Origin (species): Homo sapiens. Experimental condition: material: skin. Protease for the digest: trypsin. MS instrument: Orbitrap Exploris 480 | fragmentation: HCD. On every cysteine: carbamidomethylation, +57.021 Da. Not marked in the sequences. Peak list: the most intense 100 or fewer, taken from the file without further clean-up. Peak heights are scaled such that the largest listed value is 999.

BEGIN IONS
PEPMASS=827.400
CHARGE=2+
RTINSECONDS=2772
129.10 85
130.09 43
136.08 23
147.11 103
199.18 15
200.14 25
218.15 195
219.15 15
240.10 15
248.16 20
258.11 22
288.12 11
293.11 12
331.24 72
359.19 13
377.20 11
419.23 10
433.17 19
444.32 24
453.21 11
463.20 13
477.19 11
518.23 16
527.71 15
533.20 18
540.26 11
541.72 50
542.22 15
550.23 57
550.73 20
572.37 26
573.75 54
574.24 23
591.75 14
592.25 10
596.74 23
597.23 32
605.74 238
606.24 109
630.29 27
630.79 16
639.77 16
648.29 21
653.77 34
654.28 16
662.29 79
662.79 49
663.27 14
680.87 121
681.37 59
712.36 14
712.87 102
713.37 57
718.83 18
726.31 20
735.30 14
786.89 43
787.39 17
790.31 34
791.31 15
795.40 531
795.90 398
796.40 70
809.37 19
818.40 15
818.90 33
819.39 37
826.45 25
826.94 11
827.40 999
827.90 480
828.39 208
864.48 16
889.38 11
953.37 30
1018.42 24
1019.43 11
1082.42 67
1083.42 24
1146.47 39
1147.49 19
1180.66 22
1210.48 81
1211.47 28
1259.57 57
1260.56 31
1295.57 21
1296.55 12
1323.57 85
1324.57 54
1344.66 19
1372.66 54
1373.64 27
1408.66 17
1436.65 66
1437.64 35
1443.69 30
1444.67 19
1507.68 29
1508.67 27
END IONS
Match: NDM(ox)RQEYEQLIAK
Posterior probability: 99%
Modified residues: oxidation on M3 | Elemental formula: C69H112N20O25S | Theoretical neutral mass: 1652.7828 Da | Explained intensity: 84% | Cleavages seen: 9 of 12 | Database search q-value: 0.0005 | Organism: Homo sapiens | Specificity: one end was not made by the enzyme
Matched peaks: {"147.11": "y1", "218.15": "y2", "331.24": "y3", "444.32": "y4", "572.37": "y5", "864.48": "y7", "712.87": "y11++", "533.20": "b4", "790.31": "b6", "953.37": "b7", "477.19": "b7++", "1082.42": "b8", "541.72": "b8++", "1210.48": "b9", "605.74": "b9++", "1323.57": "b10", "662.29": "b10++", "1436.65": "b11", "718.83": "b11++", "1507.68": "b12", "129.10": "y1-H2O", "130.09": "y1-NH3", "200.14": "y2-H2O", "680.87": "y11-CH4SO++", "726.31": "b6-CH4SO", "889.38": "b7-CH4SO", "1018.42": "b8-CH4SO", "1146.47": "b9-CH4SO", "596.74": "b9-H2O++", "597.23": "b9-NH3++", "1259.57": "b10-CH4SO", "653.77": "b10-NH3++", "1372.66": "b11-CH4SO", "1443.69": "b12-CH4SO", "1295.57": "a10", "1408.66": "a11", "795.40": "precursor-CH4SO++", "818.40": "precursor-H2O++", "818.90": "precursor-NH3++", "827.40": "precursor++", "240.10": "int(QE-H2O)", "258.11": "int(QE)", "136.08": "imm. Y", "219.15": "y2 iso1", "542.22": "b8++ iso1", "606.24": "b9++ iso1", "654.28": "b10-NH3++ iso1", "662.79": "b10++ iso1", "681.37": "y11-CH4SO++ iso1", "713.37": "y11++ iso1", "791.31": "b6 iso1", "795.90": "precursor-CH4SO++ iso1", "796.40": "precursor-CH4SO++ iso2", "827.90": "precursor++ iso1", "1019.43": "b8-CH4SO iso1", "1083.42": "b8 iso1", "1147.49": "b9-CH4SO iso1", "1211.47": "b9 iso1", "1260.56": "b10-CH4SO iso1", "1324.57": "b10 iso1", "1437.64": "b11 iso1"}